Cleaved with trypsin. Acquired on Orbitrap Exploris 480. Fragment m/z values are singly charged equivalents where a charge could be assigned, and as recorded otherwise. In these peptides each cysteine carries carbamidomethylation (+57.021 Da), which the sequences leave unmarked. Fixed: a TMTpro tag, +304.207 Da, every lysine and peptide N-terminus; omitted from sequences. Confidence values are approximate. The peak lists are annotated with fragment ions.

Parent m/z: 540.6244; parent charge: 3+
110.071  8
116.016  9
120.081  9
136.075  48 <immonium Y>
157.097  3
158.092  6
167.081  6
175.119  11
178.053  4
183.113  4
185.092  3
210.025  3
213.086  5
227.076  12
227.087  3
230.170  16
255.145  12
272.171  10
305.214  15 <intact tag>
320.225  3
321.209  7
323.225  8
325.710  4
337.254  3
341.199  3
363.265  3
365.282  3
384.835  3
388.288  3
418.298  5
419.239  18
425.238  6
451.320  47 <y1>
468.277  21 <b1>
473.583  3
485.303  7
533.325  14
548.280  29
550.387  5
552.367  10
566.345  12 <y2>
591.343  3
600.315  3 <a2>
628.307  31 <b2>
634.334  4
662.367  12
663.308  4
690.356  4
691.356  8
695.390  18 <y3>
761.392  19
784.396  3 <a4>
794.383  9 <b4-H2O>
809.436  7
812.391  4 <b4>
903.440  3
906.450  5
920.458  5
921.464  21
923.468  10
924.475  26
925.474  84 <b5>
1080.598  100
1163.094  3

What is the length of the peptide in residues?
Residues: 8.

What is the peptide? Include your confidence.
YCPSIEDK - very high, 98%

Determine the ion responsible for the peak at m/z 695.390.
The signal at m/z 695.390 is annotated y3: the last 3 residues (EDK), charge 1+.

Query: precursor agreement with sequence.
The calculated m/z equals 540.6247; accordingly, the error equals -0.5 ppm.